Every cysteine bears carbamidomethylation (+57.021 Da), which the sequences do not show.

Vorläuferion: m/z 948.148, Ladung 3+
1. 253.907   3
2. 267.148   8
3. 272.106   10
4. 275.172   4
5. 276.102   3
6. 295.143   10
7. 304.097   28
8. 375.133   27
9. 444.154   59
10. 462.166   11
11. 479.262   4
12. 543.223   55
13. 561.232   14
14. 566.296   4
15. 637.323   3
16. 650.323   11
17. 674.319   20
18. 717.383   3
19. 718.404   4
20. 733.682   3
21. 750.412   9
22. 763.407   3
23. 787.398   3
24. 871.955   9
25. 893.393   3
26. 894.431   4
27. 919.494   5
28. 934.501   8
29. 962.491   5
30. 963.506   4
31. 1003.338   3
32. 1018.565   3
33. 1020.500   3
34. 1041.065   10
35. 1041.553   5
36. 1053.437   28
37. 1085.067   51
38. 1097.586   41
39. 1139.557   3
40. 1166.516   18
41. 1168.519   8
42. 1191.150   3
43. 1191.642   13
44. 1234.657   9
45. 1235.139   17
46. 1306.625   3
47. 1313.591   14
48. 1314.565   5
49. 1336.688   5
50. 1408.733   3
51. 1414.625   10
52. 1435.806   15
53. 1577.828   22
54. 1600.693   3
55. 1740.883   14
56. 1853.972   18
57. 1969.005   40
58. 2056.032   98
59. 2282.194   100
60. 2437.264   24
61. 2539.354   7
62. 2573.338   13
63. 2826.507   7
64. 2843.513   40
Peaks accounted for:
- y2, 275.172
- y4, 479.262
- y5, 566.296
- y6, 637.323
- y7, 750.412
- y9, 962.491
- y13++, 717.383
- y15, 1577.828
- y16, 1740.883
- y17, 1853.972
- y18, 1969.005
- y19, 2056.032
- y20++, 1085.067
- y21, 2282.194
- y22++, 1191.150
- y23++, 1234.657
- y24, 2539.354
- b2, 304.097
- b3, 375.133
- b4, 462.166
- b5, 561.232
- b6, 674.319
- b7, 787.398
- b4-H2O, 444.154
- b5-H2O, 543.223
- a2, 276.102
Best hit: [Carbamyl]-EMASVLISDLYGSTLTRPDIASGFQK
Match confidence: probable
Chemical formula: C124H200N32O42S
Calculated mass: 2841.4219 Da
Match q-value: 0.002
From protein: Programmed cell death protein 4 (NEMVEDRAFT_v1g233387, A7SMV1)
Protein positions: 194-219
Organism: Nematostella vectensis
Neutral mass: 2841.422 Da
Stretches of unproven order: E1-M2, G12-S13, T14-R17, P18-D19, G23-F24, Q25-K26

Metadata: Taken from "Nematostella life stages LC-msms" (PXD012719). Sample source (organism): Nematostella vectensis. Digestion was done with trypsin. Instrument used: Q Exactive. Where isotope peaks gave a fragment's charge, it was converted to its singly charged m/z.